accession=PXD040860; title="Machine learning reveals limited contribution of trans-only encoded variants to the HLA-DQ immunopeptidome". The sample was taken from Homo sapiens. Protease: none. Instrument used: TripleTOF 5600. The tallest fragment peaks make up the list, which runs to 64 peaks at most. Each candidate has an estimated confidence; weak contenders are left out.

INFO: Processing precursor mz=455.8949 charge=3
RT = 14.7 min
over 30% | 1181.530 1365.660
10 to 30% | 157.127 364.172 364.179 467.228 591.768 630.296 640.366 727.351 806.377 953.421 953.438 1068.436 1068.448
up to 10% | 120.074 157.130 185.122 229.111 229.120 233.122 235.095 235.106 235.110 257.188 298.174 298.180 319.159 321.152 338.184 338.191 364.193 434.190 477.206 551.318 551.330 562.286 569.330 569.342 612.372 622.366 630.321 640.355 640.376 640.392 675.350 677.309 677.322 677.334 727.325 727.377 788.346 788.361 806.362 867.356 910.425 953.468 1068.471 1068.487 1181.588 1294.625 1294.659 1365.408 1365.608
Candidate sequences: {"ALLDFEDKDGDK": "99%"}
PTMs: none
Chemical formula: C59H92N14O23
Calculated monoisotopic mass: 1364.6460 Da
Mass error: +12.4 ppm
Cleavages seen: 9 of 11
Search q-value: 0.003
Source protein: Major vault protein (MVP, Q14764)
Neutral mass: 1364.663 Da
Peak assignments:
  157.130 a2
  185.122 b2
  319.159 y3
  434.190 y4
  477.206 y8²⁺
  562.286 y5
  677.309 y6
  788.346 y7-H2O
  806.362 y7
  953.421 y8
  1068.448 y9
  1181.530 y10
  1294.625 y11
  1365.660 precursor